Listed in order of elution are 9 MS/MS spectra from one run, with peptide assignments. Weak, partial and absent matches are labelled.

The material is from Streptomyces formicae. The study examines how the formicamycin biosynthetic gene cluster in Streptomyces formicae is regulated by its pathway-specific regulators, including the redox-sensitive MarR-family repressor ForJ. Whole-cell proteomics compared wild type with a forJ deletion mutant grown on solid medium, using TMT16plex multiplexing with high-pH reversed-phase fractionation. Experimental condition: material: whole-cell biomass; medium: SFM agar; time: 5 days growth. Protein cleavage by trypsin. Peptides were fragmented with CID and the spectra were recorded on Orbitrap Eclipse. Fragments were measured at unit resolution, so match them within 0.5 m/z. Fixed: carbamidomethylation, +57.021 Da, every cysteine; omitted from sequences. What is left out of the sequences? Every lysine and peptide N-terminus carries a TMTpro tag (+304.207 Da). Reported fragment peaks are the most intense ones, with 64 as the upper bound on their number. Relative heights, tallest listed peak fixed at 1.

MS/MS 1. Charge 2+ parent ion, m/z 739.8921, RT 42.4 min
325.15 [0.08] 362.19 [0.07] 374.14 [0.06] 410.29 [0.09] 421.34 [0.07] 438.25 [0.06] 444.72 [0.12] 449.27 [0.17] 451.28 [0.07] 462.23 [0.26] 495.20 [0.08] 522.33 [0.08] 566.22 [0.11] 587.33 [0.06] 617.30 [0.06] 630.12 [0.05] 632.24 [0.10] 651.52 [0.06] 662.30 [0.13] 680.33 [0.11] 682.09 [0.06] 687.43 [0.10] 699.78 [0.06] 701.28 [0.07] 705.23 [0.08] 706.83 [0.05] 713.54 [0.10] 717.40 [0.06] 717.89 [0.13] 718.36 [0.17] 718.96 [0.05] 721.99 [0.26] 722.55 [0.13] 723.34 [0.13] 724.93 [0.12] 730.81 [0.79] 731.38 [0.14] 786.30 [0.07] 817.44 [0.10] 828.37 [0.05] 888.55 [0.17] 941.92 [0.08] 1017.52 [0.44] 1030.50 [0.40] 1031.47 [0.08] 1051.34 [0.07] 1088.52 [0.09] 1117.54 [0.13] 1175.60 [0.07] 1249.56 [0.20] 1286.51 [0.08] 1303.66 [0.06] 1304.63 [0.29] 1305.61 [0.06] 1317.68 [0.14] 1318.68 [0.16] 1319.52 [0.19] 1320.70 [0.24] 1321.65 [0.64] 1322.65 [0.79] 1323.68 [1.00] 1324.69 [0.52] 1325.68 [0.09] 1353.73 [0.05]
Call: GSPATVAEASER
Match confidence: 0.99
Elemental formula: C55[13C]7H104N16[15N]2O23; Error: -0.1 ppm; Cleavages seen: 10 of 11; Protein match: GntR-family transcriptional regulator DevA, required for proper development (KY5_3778c, A0A291QBB3); Protein positions: 56-67; Measured neutral mass: 1477.770 Da; Order not shown by the fragments: P3-A4
Fragment annotation: 462.23 y4; 662.30 y6; 1030.50 y10; 1117.54 y11; 362.19 b1; 449.27 b2; 617.30 b4; 718.36 b5; 817.44 b6; 888.55 b7; 1017.52 b8; 1088.52 b9; 1175.60 b10; 1304.63 b11; 374.14 y3-NH3; 421.34 a2; 730.81 parent-H2O^2; 1031.47 y10 M+1; 1305.61 b11 M+1

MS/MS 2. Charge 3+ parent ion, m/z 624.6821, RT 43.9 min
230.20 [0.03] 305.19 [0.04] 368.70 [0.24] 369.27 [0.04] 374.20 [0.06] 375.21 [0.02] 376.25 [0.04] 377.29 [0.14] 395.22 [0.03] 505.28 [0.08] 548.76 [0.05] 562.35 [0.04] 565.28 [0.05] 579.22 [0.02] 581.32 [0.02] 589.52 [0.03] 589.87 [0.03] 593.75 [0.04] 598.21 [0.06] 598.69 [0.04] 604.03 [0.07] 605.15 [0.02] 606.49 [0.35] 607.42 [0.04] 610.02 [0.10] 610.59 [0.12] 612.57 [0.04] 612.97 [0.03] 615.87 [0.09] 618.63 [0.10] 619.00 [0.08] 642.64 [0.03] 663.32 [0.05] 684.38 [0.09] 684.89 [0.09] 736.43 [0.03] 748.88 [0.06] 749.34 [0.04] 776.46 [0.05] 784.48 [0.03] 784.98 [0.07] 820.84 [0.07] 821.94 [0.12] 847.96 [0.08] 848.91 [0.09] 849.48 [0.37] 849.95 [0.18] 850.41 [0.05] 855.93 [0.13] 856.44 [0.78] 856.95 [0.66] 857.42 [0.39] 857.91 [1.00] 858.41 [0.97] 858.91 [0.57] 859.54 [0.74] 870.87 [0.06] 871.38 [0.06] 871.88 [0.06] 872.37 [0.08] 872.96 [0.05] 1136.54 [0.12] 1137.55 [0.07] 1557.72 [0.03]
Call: AEGTLGTSDKER
Match confidence: 0.90
Elemental formula: C66[13C]14H136N18[15N]4O28; Error: -0.0 ppm; Cleavages seen: 8 of 11; Protein match: Uncharacterized protein (KY5_5258, A0A291QFI8); Protein positions: 77-88; Measured neutral mass: 1871.024 Da; Order not shown by the fragments: G6-D9
Fragment annotation: 736.43 y3; 368.70 y3^2; 548.76 y7^2; 684.38 y10^2; 748.88 y11^2; 376.25 b1; 505.28 b2; 562.35 b3; 663.32 b4; 776.46 b5; 1136.54 b9; 784.98 b10^2; 849.48 b11^2; 618.63 parent-H2O^3; 1137.55 b9 M+1

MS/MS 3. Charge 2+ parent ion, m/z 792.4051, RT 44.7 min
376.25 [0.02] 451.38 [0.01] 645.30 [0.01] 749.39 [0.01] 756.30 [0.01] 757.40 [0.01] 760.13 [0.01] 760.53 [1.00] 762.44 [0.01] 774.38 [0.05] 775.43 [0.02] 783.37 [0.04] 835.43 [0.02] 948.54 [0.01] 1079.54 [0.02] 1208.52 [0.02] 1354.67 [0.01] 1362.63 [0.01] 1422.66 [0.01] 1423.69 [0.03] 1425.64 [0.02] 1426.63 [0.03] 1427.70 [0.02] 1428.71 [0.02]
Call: AESGGEITVGM(ox)GR
Match confidence: 0.90
Elemental formula: C58[13C]7H111N17[15N]2O24S; Error: +0.7 ppm; Cleavages seen: 3 of 12; Protein match: Diaminopimelate epimerase (dapF, A0A291QHA8); Protein positions: 123-135; Measured neutral mass: 1582.796 Da; Order not shown by the fragments: E2-E6, T8-R13
Fragment annotation: 376.25 b1; 835.43 b6; 948.54 b7; 783.37 parent-H2O^2

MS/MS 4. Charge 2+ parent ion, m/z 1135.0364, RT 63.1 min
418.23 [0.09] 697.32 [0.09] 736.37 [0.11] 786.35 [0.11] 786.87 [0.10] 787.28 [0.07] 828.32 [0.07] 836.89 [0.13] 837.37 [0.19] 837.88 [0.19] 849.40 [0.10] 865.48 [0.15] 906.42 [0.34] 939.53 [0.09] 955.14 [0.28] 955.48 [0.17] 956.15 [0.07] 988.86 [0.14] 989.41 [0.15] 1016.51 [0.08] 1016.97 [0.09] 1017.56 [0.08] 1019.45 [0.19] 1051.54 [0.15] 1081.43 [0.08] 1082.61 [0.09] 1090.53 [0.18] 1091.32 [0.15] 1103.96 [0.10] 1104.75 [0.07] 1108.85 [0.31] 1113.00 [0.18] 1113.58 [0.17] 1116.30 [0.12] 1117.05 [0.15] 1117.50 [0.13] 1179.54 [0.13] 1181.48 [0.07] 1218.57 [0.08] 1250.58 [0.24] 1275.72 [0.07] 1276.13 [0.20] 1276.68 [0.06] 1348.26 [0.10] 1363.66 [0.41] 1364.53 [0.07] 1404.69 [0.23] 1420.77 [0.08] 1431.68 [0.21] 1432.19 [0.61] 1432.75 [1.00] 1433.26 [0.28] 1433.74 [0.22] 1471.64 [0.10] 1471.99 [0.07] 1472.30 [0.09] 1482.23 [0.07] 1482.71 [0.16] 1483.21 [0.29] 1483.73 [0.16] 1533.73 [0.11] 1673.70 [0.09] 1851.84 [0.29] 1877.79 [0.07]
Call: SGTGEEWQALGGSATDADGR
Match confidence: 0.90
Elemental formula: C87[13C]7H146N26[15N]2O37; Error: +0.1 ppm; Cleavages seen: 9 of 19; Protein match: 5-hydroxyisourate hydrolase (KY5_6543, A0A291QIM1); Protein positions: 33-52; Measured neutral mass: 2268.058 Da; Order not shown by the fragments: G2-E5, G12-D16, A17-R20
Fragment annotation: 418.23 y4; 849.40 y9; 906.42 y10; 1019.45 y11; 1090.53 y12; 1218.57 y13; 1404.69 y14; 1533.73 y15; 1877.79 y19; 939.53 y19^2; 736.37 b5; 865.48 b6; 1051.54 b7; 1179.54 b8; 1250.58 b9; 1363.66 b10; 1420.77 b11; 1851.84 b16; 837.37 a6; 1364.53 b10 M+1

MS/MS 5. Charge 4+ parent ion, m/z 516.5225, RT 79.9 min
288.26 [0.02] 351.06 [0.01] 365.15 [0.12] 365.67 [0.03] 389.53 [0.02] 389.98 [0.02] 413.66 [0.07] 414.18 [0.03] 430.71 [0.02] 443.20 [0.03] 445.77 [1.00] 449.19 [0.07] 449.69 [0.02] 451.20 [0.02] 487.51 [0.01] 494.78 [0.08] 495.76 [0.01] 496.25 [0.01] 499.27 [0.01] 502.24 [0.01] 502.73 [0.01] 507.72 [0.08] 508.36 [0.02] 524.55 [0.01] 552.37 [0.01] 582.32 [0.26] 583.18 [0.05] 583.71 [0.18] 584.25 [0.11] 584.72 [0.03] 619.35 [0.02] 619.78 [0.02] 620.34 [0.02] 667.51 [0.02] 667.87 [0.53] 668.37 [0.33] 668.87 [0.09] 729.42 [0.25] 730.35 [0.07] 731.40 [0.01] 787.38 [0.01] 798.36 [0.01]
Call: GGYFPAPPVDHFADLR
Match confidence: 0.90
Elemental formula: C91[13C]7H140N22[15N]2O25; Error: +0.6 ppm; Cleavages seen: 5 of 15; Measured neutral mass: 2062.061 Da; Order not shown by the fragments: G1-Y3, P7-D14, L15-R16
Fragment annotation: 288.26 y2; 583.71 y10^2; 619.35 y11^2; 667.87 y12^2; 445.77 y12^3; 494.78 y13^3; 582.32 b3; 729.42 b4; 365.15 b4^2; 583.18 b3 M+1; 730.35 b4 M+1

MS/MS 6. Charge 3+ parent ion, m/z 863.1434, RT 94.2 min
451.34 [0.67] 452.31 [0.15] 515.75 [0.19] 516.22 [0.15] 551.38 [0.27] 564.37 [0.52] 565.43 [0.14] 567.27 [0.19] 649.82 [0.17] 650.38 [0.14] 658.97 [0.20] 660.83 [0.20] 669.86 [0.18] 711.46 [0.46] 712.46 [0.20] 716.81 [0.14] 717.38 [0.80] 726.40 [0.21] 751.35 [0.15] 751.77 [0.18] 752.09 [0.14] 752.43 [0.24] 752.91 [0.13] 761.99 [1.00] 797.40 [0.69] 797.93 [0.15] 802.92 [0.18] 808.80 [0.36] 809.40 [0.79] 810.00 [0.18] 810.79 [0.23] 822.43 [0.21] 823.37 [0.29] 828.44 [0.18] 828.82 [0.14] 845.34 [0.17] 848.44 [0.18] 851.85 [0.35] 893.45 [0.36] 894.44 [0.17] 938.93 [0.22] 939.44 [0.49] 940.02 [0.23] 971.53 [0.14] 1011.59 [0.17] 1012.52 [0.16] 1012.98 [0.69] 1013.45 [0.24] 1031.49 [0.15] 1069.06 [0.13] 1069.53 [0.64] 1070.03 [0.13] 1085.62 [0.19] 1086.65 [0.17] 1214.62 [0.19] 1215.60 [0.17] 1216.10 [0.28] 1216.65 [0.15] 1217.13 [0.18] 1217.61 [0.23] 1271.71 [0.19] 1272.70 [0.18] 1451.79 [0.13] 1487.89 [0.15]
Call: FDALAAHASQGENIFFLK
Match confidence: 0.99
Elemental formula: C108[13C]14H185N25[15N]4O32; Error: -0.3 ppm; Cleavages seen: 13 of 17; Protein match: N-acetyl-1-D-myo-inosityl-2-amino-2-deoxy-alpha-D-glucopyranoside deacetylase MshB (KY5_4298c, A0A291QCS7); Protein positions: 225-242; Measured neutral mass: 2586.408 Da; Order not shown by the fragments: F1-D2, A3-L4, S9-Q10, I14-F15
Fragment annotation: 451.34 y1; 564.37 y2; 711.46 y3; 971.53 y5; 1085.62 y6; 1214.62 y7; 1271.71 y8; 848.44 y12^2; 567.27 b2; 751.35 b4; 822.43 b5; 893.45 b6; 515.75 b7^2; 551.38 b8^2; 658.97 b10^2; 751.77 b12^2; 809.40 b13^2; 939.44 b15^2; 1012.98 b16^2; 1069.53 b17^2; 649.82 b10-H2O^2; 565.43 y2 M+1; 712.46 y3 M+1; 894.44 b6 M+1; 1215.60 y7 M+1; 1272.70 y8 M+1

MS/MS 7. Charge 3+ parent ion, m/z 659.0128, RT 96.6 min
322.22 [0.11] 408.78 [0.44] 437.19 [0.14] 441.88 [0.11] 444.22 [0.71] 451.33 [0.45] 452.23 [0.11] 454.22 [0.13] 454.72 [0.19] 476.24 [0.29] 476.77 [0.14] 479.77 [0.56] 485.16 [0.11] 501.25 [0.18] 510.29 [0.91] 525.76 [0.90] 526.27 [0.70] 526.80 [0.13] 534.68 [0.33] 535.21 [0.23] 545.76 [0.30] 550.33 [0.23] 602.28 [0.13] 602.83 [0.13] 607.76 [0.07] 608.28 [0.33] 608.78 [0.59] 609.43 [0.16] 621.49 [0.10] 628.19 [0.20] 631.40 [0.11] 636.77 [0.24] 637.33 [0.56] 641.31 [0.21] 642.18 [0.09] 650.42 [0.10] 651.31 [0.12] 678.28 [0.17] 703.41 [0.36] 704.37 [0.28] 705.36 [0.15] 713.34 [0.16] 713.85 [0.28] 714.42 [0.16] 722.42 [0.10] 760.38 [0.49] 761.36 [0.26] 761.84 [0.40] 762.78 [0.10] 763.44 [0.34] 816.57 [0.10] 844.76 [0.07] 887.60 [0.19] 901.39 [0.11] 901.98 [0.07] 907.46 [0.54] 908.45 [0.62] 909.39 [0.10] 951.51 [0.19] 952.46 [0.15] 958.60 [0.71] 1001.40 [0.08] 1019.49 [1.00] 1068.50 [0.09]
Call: DAYDLSVFGPNGFLR
Match confidence: 0.60
Other possibilities: anything else (prob. 0.40)
Measured neutral mass: 1974.017 Da
Fragment annotation: 703.41 y6; 760.38 y7; 907.46 y8; 454.72 y8^2; 1068.50 b7; 534.68 b7^2; 608.78 b8^2; 636.77 b9^2; 844.76 b13^2; 951.51 b6-H2O; 525.76 b7-H2O^2; 761.84 b12-H2O^2; 761.36 y7 M+1; 952.46 b6-H2O M+1

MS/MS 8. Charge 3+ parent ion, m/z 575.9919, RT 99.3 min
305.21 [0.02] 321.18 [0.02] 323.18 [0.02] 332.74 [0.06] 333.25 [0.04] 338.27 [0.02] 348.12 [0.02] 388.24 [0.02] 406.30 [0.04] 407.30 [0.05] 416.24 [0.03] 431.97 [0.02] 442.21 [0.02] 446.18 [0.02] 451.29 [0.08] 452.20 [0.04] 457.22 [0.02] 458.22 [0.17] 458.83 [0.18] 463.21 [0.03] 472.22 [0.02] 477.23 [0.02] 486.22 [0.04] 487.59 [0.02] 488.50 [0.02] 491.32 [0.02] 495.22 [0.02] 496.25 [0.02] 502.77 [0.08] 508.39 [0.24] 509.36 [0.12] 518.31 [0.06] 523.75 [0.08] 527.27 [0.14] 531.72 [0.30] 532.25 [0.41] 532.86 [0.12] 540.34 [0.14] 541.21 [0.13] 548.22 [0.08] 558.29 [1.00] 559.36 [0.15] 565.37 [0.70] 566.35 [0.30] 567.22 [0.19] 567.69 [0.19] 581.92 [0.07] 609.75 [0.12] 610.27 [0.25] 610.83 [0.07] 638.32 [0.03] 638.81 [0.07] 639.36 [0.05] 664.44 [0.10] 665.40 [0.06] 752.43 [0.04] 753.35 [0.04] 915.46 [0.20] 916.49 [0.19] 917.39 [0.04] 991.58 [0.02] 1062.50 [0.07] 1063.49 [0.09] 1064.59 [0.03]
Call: FWNYFVGGK
Match confidence: 0.99
Elemental formula: C73[13C]14H122N14[15N]4O18; Error: +0.2 ppm; Cleavages seen: 6 of 8; Protein match: S-adenosyl methyltransferase (KY5_6583c, A0A291QIR1); Protein positions: 39-47; Measured neutral mass: 1724.954 Da; Order not shown by the fragments: F1-N3
Fragment annotation: 451.29 y1; 508.39 y2; 565.37 y3; 664.44 y4; 332.74 y4^2; 406.30 y5^2; 752.43 b3; 915.46 b4; 458.22 b4^2; 1062.50 b5; 532.25 b5^2; 609.75 b7^2; 566.35 y3 M+1; 665.40 y4 M+1

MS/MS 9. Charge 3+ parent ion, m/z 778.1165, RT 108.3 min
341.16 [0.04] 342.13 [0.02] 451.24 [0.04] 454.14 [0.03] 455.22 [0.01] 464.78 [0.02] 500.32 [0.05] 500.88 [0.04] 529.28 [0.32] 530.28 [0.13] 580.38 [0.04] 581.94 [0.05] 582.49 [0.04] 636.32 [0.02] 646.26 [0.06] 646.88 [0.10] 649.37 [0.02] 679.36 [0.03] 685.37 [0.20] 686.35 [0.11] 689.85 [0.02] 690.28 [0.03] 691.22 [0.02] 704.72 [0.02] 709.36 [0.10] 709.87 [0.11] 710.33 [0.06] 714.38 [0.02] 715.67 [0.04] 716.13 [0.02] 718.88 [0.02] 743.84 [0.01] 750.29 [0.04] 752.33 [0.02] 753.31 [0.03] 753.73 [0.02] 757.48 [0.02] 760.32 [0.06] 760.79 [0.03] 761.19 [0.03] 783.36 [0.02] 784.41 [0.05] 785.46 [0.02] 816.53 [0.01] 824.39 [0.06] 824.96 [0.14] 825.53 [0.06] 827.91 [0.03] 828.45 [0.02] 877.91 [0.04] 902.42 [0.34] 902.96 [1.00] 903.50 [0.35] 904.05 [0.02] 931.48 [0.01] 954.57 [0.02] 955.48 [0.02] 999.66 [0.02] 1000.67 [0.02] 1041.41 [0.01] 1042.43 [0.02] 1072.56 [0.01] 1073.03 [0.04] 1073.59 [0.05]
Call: AQLVVLAYESGLVRPGWLG
Match confidence: 0.90
Elemental formula: C103[13C]7H175N25[15N]2O28; Error: +0.1 ppm; Cleavages seen: 5 of 18; Measured neutral mass: 2331.328 Da; Order not shown by the fragments: A1-E9, G11-L12, P15-G19
Fragment annotation: 529.28 y5; 685.37 y6; 784.41 y7; 646.88 b9^2; 689.85 b10^2; 824.96 b13^2; 902.96 b14^2; 709.36 b11-H2O^2; 530.28 y5 M+1; 686.35 y6 M+1; 785.46 y7 M+1